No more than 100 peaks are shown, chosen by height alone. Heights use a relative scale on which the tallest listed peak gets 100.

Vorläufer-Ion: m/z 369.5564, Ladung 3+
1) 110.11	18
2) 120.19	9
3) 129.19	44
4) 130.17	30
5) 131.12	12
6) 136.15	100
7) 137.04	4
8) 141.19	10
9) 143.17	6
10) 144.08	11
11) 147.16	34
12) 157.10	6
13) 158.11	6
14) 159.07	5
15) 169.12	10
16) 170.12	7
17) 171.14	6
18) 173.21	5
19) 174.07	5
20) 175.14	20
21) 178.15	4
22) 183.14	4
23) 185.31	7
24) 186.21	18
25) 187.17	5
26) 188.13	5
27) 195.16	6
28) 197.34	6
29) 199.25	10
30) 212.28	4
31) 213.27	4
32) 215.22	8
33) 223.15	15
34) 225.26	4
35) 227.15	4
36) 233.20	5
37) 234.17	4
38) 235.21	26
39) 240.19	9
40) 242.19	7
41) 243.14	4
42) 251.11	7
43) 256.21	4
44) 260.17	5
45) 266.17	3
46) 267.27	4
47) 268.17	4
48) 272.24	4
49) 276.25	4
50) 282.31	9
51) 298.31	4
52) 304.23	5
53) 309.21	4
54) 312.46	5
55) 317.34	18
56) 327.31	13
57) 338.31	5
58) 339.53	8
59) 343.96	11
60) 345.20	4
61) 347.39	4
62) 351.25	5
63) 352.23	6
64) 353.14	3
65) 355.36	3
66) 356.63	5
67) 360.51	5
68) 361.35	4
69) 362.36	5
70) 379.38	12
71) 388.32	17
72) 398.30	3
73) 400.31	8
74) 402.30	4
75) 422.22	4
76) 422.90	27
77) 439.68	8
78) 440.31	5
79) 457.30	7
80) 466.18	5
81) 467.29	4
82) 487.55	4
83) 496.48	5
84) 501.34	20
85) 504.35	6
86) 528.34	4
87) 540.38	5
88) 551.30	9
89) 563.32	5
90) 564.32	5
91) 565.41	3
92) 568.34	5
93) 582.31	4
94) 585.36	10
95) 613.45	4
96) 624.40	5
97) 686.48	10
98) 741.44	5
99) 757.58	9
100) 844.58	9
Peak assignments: 147.16 = y1; 260.17 = y2; 317.34 = y3; 388.32 = y4; 501.34 = y5; 686.48 = y6; 343.96 = y6^2; 757.58 = y7; 379.38 = y7^2; 844.58 = y8; 422.90 = y8^2; 282.31 = y8^3; 504.35 = y9^2; 129.19 = y1-H2O; 235.21 = a2; 136.15 = imm. Y
Peptide: VYSAK(+57.02)IAGIK
Estimated confidence: toss-up
Alternatives: VYSAK(+57.02)IAGLK (toss-up)

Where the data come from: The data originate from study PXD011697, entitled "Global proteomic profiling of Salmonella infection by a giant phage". Conditions of this sample: organism: Salmonella enterica serovar Typhimurium; material: cells; medium: M9CA medium with glucose. Enzyme: trypsin. The mass spectrometer was Orbitrap Fusion Lumos. Fragment tolerance: 0.5 m/z.